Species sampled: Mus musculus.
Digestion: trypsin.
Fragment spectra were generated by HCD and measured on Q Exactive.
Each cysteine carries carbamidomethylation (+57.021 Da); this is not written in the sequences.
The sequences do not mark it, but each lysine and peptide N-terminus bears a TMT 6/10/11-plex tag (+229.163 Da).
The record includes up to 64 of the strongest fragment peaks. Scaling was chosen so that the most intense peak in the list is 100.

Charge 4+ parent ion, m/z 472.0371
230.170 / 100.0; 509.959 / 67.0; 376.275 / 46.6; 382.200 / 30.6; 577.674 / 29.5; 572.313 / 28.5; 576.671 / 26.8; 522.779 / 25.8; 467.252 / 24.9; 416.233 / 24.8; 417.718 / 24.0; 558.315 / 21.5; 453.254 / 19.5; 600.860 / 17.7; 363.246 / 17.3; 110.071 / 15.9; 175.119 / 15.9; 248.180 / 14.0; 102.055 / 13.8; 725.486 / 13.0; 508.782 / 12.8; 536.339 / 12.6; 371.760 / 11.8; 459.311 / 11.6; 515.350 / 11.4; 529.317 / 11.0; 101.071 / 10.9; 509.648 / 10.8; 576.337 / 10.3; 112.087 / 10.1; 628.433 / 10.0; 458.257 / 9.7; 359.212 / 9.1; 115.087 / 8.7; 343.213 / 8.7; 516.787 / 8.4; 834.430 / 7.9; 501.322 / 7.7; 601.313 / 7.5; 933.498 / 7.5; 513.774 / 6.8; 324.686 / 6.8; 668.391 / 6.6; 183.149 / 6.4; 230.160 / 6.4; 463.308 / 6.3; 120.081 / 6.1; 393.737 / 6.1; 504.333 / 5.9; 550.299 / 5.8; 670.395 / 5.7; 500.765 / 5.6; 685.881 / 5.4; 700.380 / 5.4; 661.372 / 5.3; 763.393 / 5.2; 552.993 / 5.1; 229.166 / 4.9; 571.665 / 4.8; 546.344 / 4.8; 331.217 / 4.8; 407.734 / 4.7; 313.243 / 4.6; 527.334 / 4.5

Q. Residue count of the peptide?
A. 12 residues.

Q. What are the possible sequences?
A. EGIREETVPLRK - 0.99

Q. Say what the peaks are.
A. y1 +K at 376.275, y4^2+ +PLR at 371.760, y7^2+ +ETV at 536.339, y8^2+ +E at 600.860, y11^3+ +GIR at 509.648, b1 +E at 359.212, b2 +G at 416.233, b3 +I at 529.317, b4^2+ +R at 343.213, b5^2+ +E at 407.734, b7^2+ +ET at 522.779, b8^2+ +V at 572.313, y2-17 at 515.350, y3-17 at 628.433, y4-17 at 725.486, y4-17^2+ at 363.246, y6-17^2+ at 463.308, y7-18^2+ at 527.334, y9-17^2+ at 670.395, b4-17 at 668.391, b7-18^2+ at 513.774, a1 at 331.217, a3 at 501.322, imm E at 102.055, imm R-17 at 112.087, tag ion at 230.170

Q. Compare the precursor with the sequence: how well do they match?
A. The deviation from the calculated m/z of 472.0372 is -0.3 ppm.